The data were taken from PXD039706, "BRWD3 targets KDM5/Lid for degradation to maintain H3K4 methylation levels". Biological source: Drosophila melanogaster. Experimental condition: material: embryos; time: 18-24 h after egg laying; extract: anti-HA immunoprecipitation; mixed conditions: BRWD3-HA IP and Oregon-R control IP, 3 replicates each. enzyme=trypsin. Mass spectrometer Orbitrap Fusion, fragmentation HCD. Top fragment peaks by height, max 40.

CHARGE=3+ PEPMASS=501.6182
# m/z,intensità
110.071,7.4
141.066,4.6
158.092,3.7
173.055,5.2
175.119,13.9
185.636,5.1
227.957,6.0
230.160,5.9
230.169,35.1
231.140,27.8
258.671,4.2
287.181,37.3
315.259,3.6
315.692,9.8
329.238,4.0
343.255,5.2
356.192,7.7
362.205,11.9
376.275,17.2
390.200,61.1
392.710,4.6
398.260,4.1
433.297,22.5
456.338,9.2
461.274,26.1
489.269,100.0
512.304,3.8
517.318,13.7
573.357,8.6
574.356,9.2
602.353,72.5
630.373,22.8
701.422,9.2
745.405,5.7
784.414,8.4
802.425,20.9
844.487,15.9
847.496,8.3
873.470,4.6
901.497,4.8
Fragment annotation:
  376.275 y1
  433.297 y2
  258.671 y3++
  573.357 y4
  287.181 y4++
  630.373 y5
  315.692 y5++
  745.405 y6
  802.425 y7
  901.497 y8
  390.200 b1
  489.269 b2
  602.353 b3
  701.422 b4
  873.470 b6
  784.414 y7-H2O
  392.710 y7-H2O++
  362.205 a1
  461.274 a2
  574.356 a3
  141.066 internal GT(-18.01)
  173.055 internal GD
  230.169 whole tag
Top hit: (+229.16)-C(+57.02)VLVGDGGT(-18.01)GK(+229.16)
Match probability: 0.85
Chemical formula: C59[13C]8H113N15[15N]2O19S
Calculated monoisotopic mass: 1501.8328 Da
Mass error: -0.0 ppm
Matched intensity: 78%
Cleavages seen: 10 of 10
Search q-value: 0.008
Precursor neutral mass: 1501.833 Da
Order not fixed by the main ion series: none